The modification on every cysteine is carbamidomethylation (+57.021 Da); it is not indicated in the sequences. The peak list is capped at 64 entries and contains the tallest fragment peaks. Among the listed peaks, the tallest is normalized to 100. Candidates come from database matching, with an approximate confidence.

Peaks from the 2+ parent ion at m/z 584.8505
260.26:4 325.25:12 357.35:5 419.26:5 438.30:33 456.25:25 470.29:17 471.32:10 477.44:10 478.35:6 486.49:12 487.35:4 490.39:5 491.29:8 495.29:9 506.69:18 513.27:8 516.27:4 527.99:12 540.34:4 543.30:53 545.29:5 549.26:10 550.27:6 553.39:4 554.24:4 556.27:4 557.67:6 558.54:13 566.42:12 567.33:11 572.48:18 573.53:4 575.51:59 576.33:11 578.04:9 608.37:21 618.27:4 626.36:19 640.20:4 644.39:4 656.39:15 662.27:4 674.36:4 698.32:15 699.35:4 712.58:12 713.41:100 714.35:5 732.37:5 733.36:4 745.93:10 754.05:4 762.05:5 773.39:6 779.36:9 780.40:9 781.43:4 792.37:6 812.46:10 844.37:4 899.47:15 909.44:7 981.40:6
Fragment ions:
- y2+, 260.26
- y5+, 543.30
- y6+, 656.39
- y7+, 713.41
- y8+, 812.46
- y9+, 899.47
- y10++, 506.69
- y11++, 556.27
- b5+, 456.25
- b6+, 513.27
- b7+, 626.36
- b9+, 780.40
- b10+, 909.44
- b5-H2O+, 438.30
- b6-H2O+, 495.29
- b7-H2O+, 608.37
- prec-H2O++, 575.51
- y7+ isotope, 714.35
- b9+ isotope, 781.43
Plausible peptides:
1. GVLSVGIPGELK | 0.99
PTMs: none | Error: +0.1 ppm | Explained intensity: 55% | From protein: Gamma-glutamyltranspeptidase 1 (A0A8W8LF55) | Taxon: Magallana gigas | Order taken from the database: P8-G9, L11-K12

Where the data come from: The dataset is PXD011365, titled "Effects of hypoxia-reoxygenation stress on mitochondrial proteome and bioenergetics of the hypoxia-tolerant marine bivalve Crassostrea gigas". Sampled organism(s): Magallana gigas. Conditions of this sample: material: gill mitochondria; extract: phosphoprotein-enriched mitochondrial proteins. The enzyme used for digestion was trypsin. Fragments were measured at unit resolution, so match them within 0.5 m/z.